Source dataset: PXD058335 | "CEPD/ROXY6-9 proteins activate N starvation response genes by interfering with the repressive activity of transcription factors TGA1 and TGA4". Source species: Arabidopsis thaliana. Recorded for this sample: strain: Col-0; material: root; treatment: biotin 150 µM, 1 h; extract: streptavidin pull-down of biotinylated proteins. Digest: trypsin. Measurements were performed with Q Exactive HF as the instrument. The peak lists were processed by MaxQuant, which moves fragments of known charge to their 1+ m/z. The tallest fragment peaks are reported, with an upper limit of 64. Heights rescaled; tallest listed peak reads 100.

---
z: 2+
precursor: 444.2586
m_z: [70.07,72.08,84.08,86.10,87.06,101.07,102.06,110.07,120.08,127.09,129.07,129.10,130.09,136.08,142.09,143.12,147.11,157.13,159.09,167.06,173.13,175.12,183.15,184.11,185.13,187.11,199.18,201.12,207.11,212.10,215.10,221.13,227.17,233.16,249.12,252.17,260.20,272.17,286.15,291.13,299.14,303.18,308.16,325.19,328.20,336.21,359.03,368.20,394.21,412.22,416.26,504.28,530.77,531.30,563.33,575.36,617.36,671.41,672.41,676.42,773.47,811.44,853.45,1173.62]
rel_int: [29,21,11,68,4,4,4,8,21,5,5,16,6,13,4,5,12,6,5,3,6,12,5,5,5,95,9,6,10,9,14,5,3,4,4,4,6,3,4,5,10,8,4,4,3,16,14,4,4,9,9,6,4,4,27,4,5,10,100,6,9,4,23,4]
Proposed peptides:
  NPLFLQR: near certain, 98%
Modified residues: none
Cleavages seen: 6 of 6
Residues the ladder does not order: none
Peak labels: Imm-L/I at 86.10, Imm-P at 70.07, y(4) at 563.33, Imm-F at 120.08, y(1) at 175.12, y(6) at 773.47, b(2) at 212.10, y(3) at 416.26, y(2) at 303.18, y(5) at 676.42, a(2) at 184.11, a(1) at 87.06, Imm-Q at 101.07, b(3) at 325.19, b(3)-NH3 at 308.16, y(2)-NH3 at 286.15